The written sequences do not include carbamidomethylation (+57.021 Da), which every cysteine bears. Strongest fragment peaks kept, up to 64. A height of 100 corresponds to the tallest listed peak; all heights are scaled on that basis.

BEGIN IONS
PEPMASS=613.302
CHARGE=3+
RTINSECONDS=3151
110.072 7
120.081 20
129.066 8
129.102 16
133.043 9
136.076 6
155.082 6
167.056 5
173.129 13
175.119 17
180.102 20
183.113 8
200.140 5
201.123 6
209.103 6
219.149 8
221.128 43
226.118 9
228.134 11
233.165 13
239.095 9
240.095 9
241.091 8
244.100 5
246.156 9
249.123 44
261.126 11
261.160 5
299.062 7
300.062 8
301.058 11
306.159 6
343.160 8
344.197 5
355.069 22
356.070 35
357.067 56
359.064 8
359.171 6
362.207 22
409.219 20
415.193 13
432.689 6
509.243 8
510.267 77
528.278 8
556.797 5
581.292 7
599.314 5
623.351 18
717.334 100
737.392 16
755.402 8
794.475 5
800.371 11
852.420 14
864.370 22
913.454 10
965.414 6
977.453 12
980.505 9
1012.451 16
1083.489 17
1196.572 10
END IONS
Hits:
#1 AGVDGK[GG]LACDNITYAR - almost certain, 99%
PTMs: a diglycine remnant of ubiquitin on K6 | Chemical formula: C76H124N24O27S | Monoisotopic mass: 1836.8788 Da | Matched intensity: 30% | Species: Phaffia rhodozyma | Observed mass: 1836.884 Da | Order taken from the database: A1-G2, G5-K6
Fragment annotation: 175.119 (y1) | 246.156 (y2) | 409.219 (y3) | 510.267 (y4) | 623.351 (y5) | 737.392 (y6) | 852.420 (y7) | 1012.451 (y8) | 1083.489 (y9) | 1196.572 (y10) | 129.066 (b2) | 228.134 (b3) | 343.160 (b4) | 755.402 (b7) | 200.140 (a3) | 415.193 (internal-DGK[GG]) | 528.278 (internal-DGK[GG]L) | 133.043 (C(cam) immonium) | 136.076 (Y immonium)
Looks chimeric with: TFIM[Oxidation]PGQEMR, charge 2, m/z 613.29; its peaks: 249.123 (b2) | 306.159 (y2) | 362.207 (b3) | 509.243 (b4) | 717.334 (y6) | 864.370 (y7) | 977.453 (y8)

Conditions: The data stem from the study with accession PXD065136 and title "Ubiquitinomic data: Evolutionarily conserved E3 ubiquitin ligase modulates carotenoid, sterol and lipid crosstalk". The sample analysed here came from Phaffia rhodozyma. Recorded for this sample: strain: CBS 6938; genotype: wild type; material: cells; time: 12 h culture; extract: K-ε-GG ubiquitin remnant peptide enrichment. Proteolysis: trypsin. Precursors were fragmented using HCD; instrument: Q Exactive HF-X.